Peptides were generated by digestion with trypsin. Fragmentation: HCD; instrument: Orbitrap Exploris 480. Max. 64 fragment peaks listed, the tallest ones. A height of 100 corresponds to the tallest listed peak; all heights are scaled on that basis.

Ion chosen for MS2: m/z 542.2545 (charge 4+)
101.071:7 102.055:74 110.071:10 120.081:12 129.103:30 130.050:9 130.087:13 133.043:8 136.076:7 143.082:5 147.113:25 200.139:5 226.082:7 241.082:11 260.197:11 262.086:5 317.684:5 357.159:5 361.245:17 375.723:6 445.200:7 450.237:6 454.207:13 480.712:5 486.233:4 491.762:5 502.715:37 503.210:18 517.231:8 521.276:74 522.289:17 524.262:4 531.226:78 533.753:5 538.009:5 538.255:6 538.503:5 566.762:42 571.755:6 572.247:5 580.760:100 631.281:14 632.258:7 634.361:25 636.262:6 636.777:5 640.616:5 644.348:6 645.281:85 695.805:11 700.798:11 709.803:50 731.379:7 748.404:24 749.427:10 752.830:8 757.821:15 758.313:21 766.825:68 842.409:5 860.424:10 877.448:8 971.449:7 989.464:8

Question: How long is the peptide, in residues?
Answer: Number of residues: 18.

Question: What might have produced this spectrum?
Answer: ERGC(+57.02)ETRN(+0.98)GVEENIC(+57.02)TLK
Probability: 0.98
Close rivals: none

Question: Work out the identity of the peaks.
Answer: 147.113 is y1+ | 260.197 is y2+ | 361.245 is y3+ | 521.276 is y4+ | 634.361 is y5+ | 317.684 is y5++ | 748.404 is y6+ | 877.448 is y7+ | 445.200 is b7++ | 502.715 is b8++ | 531.226 is b9++ | 580.760 is b10++ | 645.281 is b11++ | 709.803 is b12++ | 766.825 is b13++ | 129.103 is y1-H2O+ | 130.087 is y1-NH3+ | 731.379 is y6-NH3+ | 860.424 is y7-NH3+ | 989.464 is y8-NH3+ | 571.755 is b10-H2O++ | 572.247 is b10-NH3++ | 700.798 is b12-H2O++ | 757.821 is b13-H2O++ | 758.313 is b13-NH3++ | 102.055 is a1+ | 262.086 is internal-C(+57.02)T | 133.043 is C(cam) immonium